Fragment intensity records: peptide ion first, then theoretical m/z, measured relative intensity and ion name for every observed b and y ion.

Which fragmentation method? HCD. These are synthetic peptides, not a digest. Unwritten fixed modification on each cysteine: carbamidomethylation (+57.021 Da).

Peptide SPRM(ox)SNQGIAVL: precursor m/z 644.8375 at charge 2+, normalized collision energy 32
132.102 0.07 y1
185.092 0.02 b2
231.170 0.40 y2
302.207 0.06 y3
341.193 0.02 b3
345.155 0.03 b6^2
409.185 0.17 b7^2
437.695 1.00 b8^2
488.229 0.03 b4
494.237 0.70 b9^2
529.756 0.64 b10^2
575.261 0.05 b5
579.290 0.05 b11^2
689.304 0.12 b6
817.362 0.22 b7
874.384 0.98 b8
987.468 0.49 b9
1058.505 0.89 b10
1157.573 0.07 b11

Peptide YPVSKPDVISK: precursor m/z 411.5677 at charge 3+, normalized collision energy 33
147.113 0.50 y1
234.145 0.47 y2
261.123 0.12 b2
329.692 0.11 y6^2
347.229 0.13 y3
393.740 0.14 y7^2
437.256 0.36 y8^2
446.297 0.17 y4
486.790 0.54 y9^2
535.316 0.64 y10^2
561.324 0.06 y5
658.377 1.00 y6
786.472 0.11 y7
873.504 0.41 y8
972.572 0.09 y9

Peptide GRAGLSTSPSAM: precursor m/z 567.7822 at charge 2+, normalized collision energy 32
150.058 0.41 y1
221.095 0.23 y2
308.127 0.05 y3
365.696 0.04 b8^2
405.180 0.42 y4
414.222 0.03 b9^2
455.272 0.07 b5
492.212 0.04 y5
542.305 0.06 b6
643.352 0.17 b7
730.384 1.00 b8
914.469 0.33 b10
985.506 0.26 b11

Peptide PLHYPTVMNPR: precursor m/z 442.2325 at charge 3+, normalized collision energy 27
175.119 0.10 y1
211.144 0.02 b2
256.137 0.03 b4^2
259.131 0.02 y4^2
272.172 0.21 y2
304.663 0.03 b5^2
308.665 0.02 y5^2
348.203 0.21 b3
355.187 0.17 b6^2
386.215 0.38 y3
404.721 0.02 b7^2
407.716 0.16 y7^2
511.266 0.29 b4
517.255 1.00 y4
616.324 0.36 y5
709.367 0.19 b6
717.371 0.19 y6
808.435 0.11 b7
814.424 0.11 y7

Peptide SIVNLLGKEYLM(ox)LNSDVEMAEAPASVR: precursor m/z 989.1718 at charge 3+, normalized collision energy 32
175.119 0.46 y1
201.123 0.51 b2
274.187 0.06 y2
300.192 0.12 b3
361.219 0.07 y3
414.235 0.19 b4
527.319 0.26 b5
529.309 1.00 y5
600.346 0.83 y6
640.403 0.07 b6
689.376 0.09 b12^2
729.389 0.61 y7
738.343 0.11 y14^2
800.426 0.57 y8
931.467 0.42 y9
954.562 0.13 b9
1060.509 0.48 y10
1117.625 0.08 b10
1159.578 0.18 y11
1230.709 0.14 b11
1267.630 0.13 b23^2
1274.604 0.16 y12

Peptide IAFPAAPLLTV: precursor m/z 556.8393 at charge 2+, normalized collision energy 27
118.086 0.28 y1
185.128 0.52 b2
219.134 1.00 y2
332.197 0.11 b3
542.355 0.31 y5
571.324 0.43 b6
781.461 0.62 b8
894.545 0.22 b9

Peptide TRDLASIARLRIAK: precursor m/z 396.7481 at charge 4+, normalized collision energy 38
147.113 0.12 y1
187.095 0.06 b3^2
218.150 0.06 y2
258.156 0.08 b2
314.219 0.01 y8^3
331.234 0.02 y3
343.229 0.01 y9^3
373.183 1.00 b3
378.764 0.01 y6^2
414.282 0.06 y7^2
418.586 0.04 b11^3
470.824 0.09 y8^2
486.267 0.31 b4
487.335 0.01 y4
494.979 0.01 y13^3
514.340 0.41 y9^2
549.859 0.22 y10^2
557.304 0.07 b5
644.336 0.05 b6

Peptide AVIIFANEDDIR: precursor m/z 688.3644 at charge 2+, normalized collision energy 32
171.113 0.34 b2
175.119 0.07 y1
284.197 0.52 b3
288.203 0.40 y2
397.281 0.07 b4
403.230 0.09 y3
490.228 0.02 y8^2
518.257 0.05 y4
544.349 0.01 b5
546.770 0.01 y9^2
615.386 0.01 b6
647.299 0.05 y5
761.342 0.23 y6
832.380 0.48 y7
979.448 1.00 y8
1092.532 0.45 y9
1205.616 0.13 y10

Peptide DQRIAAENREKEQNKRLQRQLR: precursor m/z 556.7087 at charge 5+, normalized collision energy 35
175.119 1.00 y1
244.093 0.20 b2
288.203 0.07 y2
366.572 0.07 y8^3
395.199 0.04 b10^3
400.194 0.10 b3
407.256 0.05 y6^2
416.262 0.07 y3
447.272 0.30 y10^3
490.287 0.10 y11^3
513.278 0.10 b4
532.985 0.10 y12^3
575.999 0.24 y13^3
584.315 0.08 b5
604.310 0.11 b15^3
655.352 0.23 b6
720.863 0.09 b12^2
756.419 0.14 y18^3
784.395 0.22 b7

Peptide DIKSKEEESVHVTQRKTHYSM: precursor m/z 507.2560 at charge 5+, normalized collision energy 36
150.058 1.00 y1
229.118 0.15 b2
237.090 0.65 y2
269.110 0.02 y4^2
286.674 0.02 b5^2
351.195 0.03 b6^2
357.213 0.02 b3
400.154 0.05 y3
415.716 0.02 b7^2
428.214 0.06 b11^3
444.245 0.13 b4
461.237 0.03 b12^3
461.732 0.01 y7^2
463.235 0.17 y11^3
496.258 0.06 y12^3
523.754 0.08 b9^2
525.268 0.07 y13^3
525.761 0.02 y8^2
537.213 0.03 y4
568.283 0.20 y14^3
573.288 0.10 b10^2
576.285 0.27 y9^2
625.819 0.23 y10^2
632.338 0.04 b16^3
641.817 0.05 b11^2
694.349 0.13 y11^2
726.020 0.06 y18^3
787.399 0.04 y13^2
851.920 0.04 y14^2
980.963 0.03 y16^2
1151.563 0.04 y9

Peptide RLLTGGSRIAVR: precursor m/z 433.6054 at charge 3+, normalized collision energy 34
173.116 0.01 y3^2
175.119 1.00 y1
229.658 0.04 y4^2
242.666 0.02 b4^2
270.192 0.14 b2
274.187 0.14 y2
307.708 0.04 y5^2
343.203 0.02 b7^2
345.224 0.66 y3
351.224 0.03 y6^2
379.735 0.03 y7^2
383.277 0.29 b3
408.246 0.22 y8^2
421.254 0.52 b8^2
458.309 0.73 y4
458.770 0.29 y9^2
477.796 0.15 b9^2
484.324 0.12 b4
513.314 0.67 b10^2
515.312 0.68 y10^2
541.346 0.15 b5
562.849 0.45 b11^2
571.854 0.88 y11^2
598.367 0.23 b6
685.399 0.11 b7
815.485 0.01 y8
916.532 0.01 y9
1025.621 0.01 b10

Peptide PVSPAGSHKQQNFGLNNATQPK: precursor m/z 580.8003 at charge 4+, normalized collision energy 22
147.113 0.13 y1
197.128 0.30 b2
244.166 0.37 y2
284.160 0.15 b3
329.680 0.10 y6^2
372.224 0.15 y3
386.701 0.40 y7^2
443.243 0.14 y8^2
460.234 0.29 b13^3
473.272 0.44 y4
479.241 0.20 b14^3
516.935 1.00 b15^3
544.309 0.43 y5
554.950 0.64 b16^3
559.291 0.19 b11^2
592.964 0.64 b17^3
616.313 0.10 b12^2
616.643 0.46 b18^3
650.326 0.14 b19^3
658.352 0.48 y6
679.680 0.15 y19^3
708.691 0.86 y20^3
718.357 0.40 b14^2
741.714 0.24 y21^3
772.395 0.93 y7
774.900 0.40 b15^2
831.921 0.19 b16^2
885.479 0.15 y8
942.500 0.24 y9

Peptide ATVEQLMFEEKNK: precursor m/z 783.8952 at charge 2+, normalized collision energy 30
147.113 0.92 y1
173.092 0.23 b2
261.156 0.36 y2
389.251 0.25 y3
401.203 0.08 b4
518.293 0.31 y4
529.262 0.23 b5
583.797 0.09 y9^2
642.346 0.23 b6
647.336 0.28 y5
648.319 0.28 y10^2
697.853 0.58 y11^2
748.377 0.26 y12^2
794.404 0.54 y6
925.445 1.00 y7
1038.529 0.57 y8
1166.587 0.47 y9
1295.630 0.47 y10